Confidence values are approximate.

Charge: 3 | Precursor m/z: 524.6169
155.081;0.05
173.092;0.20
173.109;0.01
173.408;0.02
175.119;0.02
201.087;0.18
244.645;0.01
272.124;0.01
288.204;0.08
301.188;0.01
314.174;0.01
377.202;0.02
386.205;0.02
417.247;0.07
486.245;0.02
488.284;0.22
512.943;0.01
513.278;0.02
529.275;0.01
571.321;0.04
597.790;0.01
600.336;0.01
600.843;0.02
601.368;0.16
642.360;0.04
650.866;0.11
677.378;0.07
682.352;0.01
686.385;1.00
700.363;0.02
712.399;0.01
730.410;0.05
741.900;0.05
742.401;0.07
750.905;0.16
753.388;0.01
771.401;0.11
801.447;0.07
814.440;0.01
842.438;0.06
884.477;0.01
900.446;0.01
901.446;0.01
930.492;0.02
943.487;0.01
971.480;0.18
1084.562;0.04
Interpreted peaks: y1 +R (175.12) | y2 +L (288.20) | y3 +E (417.25) | y4 +A (488.28) | y4^2 (244.65) | y5 +L (601.37) | y5^2 (301.19) | y6 +E (730.41) | y7 +A (801.45) | y8 +E (930.49) | y10^2 +RL (600.34) | y11^2 +T (650.87) | y12^2 +A (686.39) | y13^2 +E (750.91) | b2 +AE (201.09) | b3 +A (272.12) | b5 +TR (529.28) | b6 +L (642.36) | b7 +E (771.40) | b7^2 (386.21) | b8 +A (842.44) | b9 +E (971.48) | b9^2 (486.25) | b10 +L (1084.56) | y6-H2O (712.40) | y12-H2O^2 (677.38) | y13-H2O^2 (741.90) | b7-H2O (753.39) | b7-H2O^2 (377.20) | a2 (173.09) | a8 (814.44) | a9 (943.49) | LEA internal (314.17) | y10^2 M+1 (600.84) | y13-H2O^2 M+1 (742.40)
Proposed peptides: {"AEATRLEAELAELR": "confident, 99%"}
Mods: none; Chemical formula: C66H114N20O24; Backbone bonds with an ion: 13 of 13; Residues whose order the peaks leave open: none

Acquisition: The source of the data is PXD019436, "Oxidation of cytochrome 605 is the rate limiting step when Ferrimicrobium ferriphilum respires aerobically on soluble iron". Sample organism: Ferrimicrobium acidiphilum DSM 19497. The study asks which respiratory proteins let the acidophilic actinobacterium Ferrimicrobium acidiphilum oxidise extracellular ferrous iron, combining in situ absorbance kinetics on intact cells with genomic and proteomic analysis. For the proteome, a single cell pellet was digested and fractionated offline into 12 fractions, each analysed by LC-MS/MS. The proteins had been digested by trypsin. Instrument: Orbitrap Fusion (fragmentation by HCD).